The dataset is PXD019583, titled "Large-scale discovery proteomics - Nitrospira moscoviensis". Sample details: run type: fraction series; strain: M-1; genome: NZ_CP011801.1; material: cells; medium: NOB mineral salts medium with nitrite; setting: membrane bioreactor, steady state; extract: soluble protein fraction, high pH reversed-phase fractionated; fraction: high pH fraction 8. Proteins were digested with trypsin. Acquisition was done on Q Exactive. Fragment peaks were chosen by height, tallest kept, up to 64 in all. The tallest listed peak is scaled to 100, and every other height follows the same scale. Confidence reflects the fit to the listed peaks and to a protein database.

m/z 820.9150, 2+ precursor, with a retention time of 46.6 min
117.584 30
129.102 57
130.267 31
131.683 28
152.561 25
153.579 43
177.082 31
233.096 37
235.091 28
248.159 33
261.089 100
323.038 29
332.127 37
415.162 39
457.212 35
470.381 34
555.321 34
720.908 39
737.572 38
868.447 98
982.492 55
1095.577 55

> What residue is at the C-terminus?
K, lysine.

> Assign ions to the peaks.
129.102 y1-H2O | 233.096 a2 | 248.159 y2 | 261.089 b2 | 332.127 b3 | 415.162 b4-H2O | 555.321 y5 | 868.447 y8 | 982.492 y9 | 1095.577 y10

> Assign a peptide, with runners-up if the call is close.
MEATLLNPSEHGLTK - 0.99

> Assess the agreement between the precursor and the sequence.
Calculated m/z: 820.9193; error: -5.2 ppm.

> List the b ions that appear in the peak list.
b2 and b3.

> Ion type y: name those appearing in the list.
y2, y5, y8, y9 and y10.